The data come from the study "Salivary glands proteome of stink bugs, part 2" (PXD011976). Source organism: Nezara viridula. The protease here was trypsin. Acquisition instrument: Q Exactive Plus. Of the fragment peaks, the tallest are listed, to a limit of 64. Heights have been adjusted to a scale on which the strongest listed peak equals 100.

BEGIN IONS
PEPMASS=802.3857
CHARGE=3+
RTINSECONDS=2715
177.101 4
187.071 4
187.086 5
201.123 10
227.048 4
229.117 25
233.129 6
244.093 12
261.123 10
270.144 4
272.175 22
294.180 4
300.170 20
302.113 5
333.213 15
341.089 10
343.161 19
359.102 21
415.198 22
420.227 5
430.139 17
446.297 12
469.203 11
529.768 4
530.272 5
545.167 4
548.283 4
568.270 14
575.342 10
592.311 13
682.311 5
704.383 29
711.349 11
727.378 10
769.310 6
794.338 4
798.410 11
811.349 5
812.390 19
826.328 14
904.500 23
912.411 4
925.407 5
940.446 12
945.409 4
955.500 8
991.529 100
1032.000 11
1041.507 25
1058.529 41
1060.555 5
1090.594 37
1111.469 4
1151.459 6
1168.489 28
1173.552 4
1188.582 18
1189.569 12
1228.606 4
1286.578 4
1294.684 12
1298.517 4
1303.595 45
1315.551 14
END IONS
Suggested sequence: VENPGANEGGGEGFVSTVEELSVK [very strong]
Mods: none
Calculated mass: 2404.1394 Da
Error: -1.7 ppm
Matched intensity: 48%
Cleavages seen: 15 of 23
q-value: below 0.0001
From protein: non-specific serine/threonine protein kinase (NEZAVI_LOCUS712, A0A9P0GX32)
Precursor neutral mass: 2404.135 Da
Peak assignments: {"333.21": "y3+", "446.30": "y4+", "575.34": "y5+", "704.38": "y6+", "904.50": "y8+", "991.53": "y9+", "1090.59": "y10+", "1294.68": "y12+", "1032.00": "y21++", "229.12": "b2+", "343.16": "b3+", "568.27": "b6+", "682.31": "b7+", "811.35": "b8+", "925.41": "b10+", "1111.47": "b12+", "1168.49": "b13+", "1315.55": "b14+", "794.34": "b8-NH3+", "1151.46": "b13-NH3+", "1298.52": "b14-NH3+", "201.12": "a2+", "187.07": "int(EG)", "244.09": "int(EN)", "469.20": "int(PGANE)"}